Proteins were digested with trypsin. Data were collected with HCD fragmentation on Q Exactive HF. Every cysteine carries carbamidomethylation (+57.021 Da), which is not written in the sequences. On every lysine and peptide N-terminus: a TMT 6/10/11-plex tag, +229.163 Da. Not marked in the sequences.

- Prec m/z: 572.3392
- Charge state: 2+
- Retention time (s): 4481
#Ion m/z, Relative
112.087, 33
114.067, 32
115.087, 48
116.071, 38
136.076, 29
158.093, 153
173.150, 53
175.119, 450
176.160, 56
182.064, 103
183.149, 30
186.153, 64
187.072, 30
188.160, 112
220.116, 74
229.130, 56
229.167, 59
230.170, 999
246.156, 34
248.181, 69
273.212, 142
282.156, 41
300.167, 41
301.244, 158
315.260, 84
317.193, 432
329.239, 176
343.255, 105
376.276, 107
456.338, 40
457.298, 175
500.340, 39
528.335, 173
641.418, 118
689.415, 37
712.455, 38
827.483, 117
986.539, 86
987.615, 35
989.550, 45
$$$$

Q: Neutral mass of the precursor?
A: It is 1142.664 Da, since (m/z − 1.00728) × 2 gives that value.

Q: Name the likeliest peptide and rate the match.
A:
1) VQALADAAR 0.99

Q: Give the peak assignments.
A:
y1 175.119
y2 246.156
y3 317.193
b1 329.239
b2 457.298
b3 528.335
b4 641.418
b5 712.455
b6 827.483
y1-NH3 158.093
y2-NH3 229.130
y3-NH3 300.167
a1 301.244
a3 500.340
internal AD 187.072
imm. R-NH3 112.087
whole tag 230.170

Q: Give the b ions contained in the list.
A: b1, b2, b3, b4, b5 and b6.